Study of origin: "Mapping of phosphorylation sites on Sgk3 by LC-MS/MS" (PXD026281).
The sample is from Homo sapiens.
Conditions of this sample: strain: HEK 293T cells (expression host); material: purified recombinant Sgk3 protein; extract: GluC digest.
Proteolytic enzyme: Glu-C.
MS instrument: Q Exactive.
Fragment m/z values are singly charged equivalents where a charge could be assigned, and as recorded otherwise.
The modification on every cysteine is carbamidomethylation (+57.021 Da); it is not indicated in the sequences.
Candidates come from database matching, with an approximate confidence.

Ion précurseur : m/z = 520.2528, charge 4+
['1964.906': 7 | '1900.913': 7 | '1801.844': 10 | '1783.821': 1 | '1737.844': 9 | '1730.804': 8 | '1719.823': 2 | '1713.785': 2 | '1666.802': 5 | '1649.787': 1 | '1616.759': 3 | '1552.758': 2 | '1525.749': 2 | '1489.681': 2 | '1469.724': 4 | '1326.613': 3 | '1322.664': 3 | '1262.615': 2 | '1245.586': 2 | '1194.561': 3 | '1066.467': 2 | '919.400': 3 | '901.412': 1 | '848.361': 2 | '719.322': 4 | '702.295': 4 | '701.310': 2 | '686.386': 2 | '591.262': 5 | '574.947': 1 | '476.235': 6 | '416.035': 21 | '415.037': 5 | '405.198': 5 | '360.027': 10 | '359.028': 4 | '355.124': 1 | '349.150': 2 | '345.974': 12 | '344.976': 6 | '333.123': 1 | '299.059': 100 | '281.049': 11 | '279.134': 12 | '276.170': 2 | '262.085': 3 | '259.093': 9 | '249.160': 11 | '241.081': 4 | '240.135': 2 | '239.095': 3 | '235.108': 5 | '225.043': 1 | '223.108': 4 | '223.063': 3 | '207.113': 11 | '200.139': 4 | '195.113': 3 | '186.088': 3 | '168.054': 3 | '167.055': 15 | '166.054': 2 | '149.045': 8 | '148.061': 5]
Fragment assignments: {"y1": 148.06, "a2": 249.16, "y2-H2O": 259.09, "int(ANM(ox))": 333.12, "int(YAN)": 349.15, "y3": 405.20, "y4": 476.24, "y5": 591.26, "y6-H2O": 701.31, "y6-NH3": 702.30, "y6": 719.32, "y7": 848.36, "y8": 919.40, "y9": 1066.47, "y10": 1194.56, "y11": 1322.66, "y12": 1469.72, "y13-CH4SO": 1552.76, "y13": 1616.76, "y14-CH4SO": 1666.80, "y14-NH3": 1713.79, "y14": 1730.80, "y15-CH4SO": 1737.84, "y15-H2O": 1783.82, "y15": 1801.84, "y16-CH4SO": 1900.91, "y16": 1964.91}
Best match: IYANM(ox)FKKFAEQDAKEE, 0.99
Mods: oxidation on M5; Calculated monoisotopic mass: 2076.9826 Da; Explained intensity: 31%; Bond coverage: 15 of 16; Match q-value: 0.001; Protein match: Peptidyl-prolyl cis-trans isomerase FKBP5 (FKBP5, Q13451); Location: 408-424; Protein's organism: Homo sapiens; Measured neutral mass: 2076.982 Da; Order not shown by the fragments: K15-E16